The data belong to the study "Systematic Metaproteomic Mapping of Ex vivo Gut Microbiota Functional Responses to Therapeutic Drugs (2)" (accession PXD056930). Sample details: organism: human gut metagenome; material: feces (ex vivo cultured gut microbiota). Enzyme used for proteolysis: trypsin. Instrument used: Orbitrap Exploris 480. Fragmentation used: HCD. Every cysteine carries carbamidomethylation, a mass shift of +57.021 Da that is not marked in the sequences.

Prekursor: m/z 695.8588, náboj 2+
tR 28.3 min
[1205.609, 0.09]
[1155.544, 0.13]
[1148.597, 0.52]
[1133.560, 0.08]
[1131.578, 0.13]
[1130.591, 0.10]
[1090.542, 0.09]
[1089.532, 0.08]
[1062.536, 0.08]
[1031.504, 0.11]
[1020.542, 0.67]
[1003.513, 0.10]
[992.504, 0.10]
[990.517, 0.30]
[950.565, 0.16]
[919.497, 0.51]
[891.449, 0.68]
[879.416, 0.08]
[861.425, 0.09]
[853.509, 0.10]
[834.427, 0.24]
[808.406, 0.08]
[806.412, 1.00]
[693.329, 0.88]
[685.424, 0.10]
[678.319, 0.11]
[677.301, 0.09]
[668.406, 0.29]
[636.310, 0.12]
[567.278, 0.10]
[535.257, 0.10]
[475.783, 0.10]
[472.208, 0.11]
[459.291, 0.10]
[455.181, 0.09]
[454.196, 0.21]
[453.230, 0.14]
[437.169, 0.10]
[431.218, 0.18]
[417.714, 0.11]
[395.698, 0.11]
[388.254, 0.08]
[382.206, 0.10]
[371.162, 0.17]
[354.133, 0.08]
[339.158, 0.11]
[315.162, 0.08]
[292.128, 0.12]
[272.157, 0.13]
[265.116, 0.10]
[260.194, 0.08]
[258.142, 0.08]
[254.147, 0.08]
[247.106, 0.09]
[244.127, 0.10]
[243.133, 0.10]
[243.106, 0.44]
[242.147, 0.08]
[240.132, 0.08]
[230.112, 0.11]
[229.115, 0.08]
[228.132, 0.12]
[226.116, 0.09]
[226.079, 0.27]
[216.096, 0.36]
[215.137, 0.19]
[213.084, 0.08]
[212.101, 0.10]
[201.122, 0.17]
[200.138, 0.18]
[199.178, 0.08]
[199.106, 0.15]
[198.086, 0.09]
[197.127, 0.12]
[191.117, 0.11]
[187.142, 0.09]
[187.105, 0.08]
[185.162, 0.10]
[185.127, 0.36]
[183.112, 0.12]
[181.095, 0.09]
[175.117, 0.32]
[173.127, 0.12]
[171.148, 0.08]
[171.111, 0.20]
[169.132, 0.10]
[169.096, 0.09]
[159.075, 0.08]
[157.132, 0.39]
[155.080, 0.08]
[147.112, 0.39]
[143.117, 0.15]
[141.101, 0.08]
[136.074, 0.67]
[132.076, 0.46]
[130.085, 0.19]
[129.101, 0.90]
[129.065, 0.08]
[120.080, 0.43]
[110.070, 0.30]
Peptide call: NQQTILGTMQTR
Confidence: 99%
Modified residues: none | Formula: C56H99N19O20S | Calculated mass: 1389.7034 Da | Mass error: -0.3 ppm | Share of listed intensity explained: 32% | Residues the ladder does not order: N1-Q2, M9-T11
Assigned peaks: 175.117 [y1], 226.079 [b2-17], 243.106 [b2], 254.147 [internal-LGT-18], 272.157 [internal-LGT], 354.133 [b3-17], 371.162 [b3], 454.196 [b4-18], 455.181 [b4-17], 472.208 [b4], 535.257 [y4], 567.278 [b5-18], 636.310 [y5], 693.329 [y6], 806.412 [y7], 919.497 [y8], 1003.513 [y9-17], 1020.542 [y9], 1130.591 [y10-18], 1131.578 [y10-17], 1148.597 [y10]